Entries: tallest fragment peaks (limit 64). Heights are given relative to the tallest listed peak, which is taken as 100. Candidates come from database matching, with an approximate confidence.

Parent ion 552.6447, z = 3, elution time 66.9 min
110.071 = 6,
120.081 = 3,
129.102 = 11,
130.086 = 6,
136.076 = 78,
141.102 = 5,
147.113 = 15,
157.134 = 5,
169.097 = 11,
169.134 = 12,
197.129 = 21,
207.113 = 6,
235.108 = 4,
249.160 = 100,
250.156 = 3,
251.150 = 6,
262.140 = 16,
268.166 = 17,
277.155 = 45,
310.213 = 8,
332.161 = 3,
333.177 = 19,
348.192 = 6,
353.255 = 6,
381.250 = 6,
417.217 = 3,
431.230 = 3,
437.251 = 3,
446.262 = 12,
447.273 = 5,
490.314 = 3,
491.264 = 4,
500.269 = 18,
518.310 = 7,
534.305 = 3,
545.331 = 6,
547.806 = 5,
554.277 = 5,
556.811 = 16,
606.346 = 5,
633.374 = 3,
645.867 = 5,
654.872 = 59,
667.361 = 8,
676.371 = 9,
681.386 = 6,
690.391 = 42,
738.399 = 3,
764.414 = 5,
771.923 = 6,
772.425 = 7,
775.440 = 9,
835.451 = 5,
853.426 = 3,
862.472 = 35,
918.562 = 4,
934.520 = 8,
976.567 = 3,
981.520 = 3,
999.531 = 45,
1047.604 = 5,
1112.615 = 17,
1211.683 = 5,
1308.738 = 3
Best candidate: LYAPVIHSVMVIADK 0.99
Mods: none
Theoretical neutral mass: 1654.9116 Da
Matched intensity: 91%
Backbone bonds with an ion: 14 of 14
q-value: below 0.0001
Peak assignments: a2 at 249.16, imm. Y at 136.08, y12++ at 654.87, b2 at 277.16, y9 at 999.53, y13++ at 690.39, y8 at 862.47, int(PV) at 197.13, y3 at 333.18, y9++ at 500.27, int(APV) at 268.17, y10 at 1112.62, y10++ at 556.81, y2 at 262.14, y1 at 147.11, int(PV-CO) at 169.13, y4 at 446.26, int(AP) at 169.10, y1-H2O at 129.10, y6 at 676.37, y7 at 775.44, int(PVI) at 310.21, y14++ M+1 at 772.43, int(YA-CO) at 207.11, y14++ at 771.92, y1-NH3 at 130.09, y13-H2O++ at 681.39, imm. H at 110.07, y5 at 545.33, b3 at 348.19, int(APVI) at 381.25, int(IH) at 251.15, int(AP-CO) at 141.10, y11 at 1211.68, int(PVIH) at 447.27, y11++ at 606.35, y12-H2O++ at 645.87, y10-H2O++ at 547.81, y9-H2O++ at 491.26, int(YA) at 235.11, int(VIHS) at 437.25, int(SVMV) at 417.22, y9-H2O at 981.52, y12 at 1308.74, int(YAPV) at 431.23, int(PVIHSV) at 633.37, int(PVIHS) at 534.31, int(YAP) at 332.16

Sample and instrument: Organisms in this study: Sulfurospirillum multivorans and Sulfurospirillum cavolei NBRC 109482. Conditions of this sample: material: cells; extract: crude extract, short SDS gel cleanup. The proteins had been digested by trypsin. Instrument used: Orbitrap Fusion. Fragmentation used: HCD.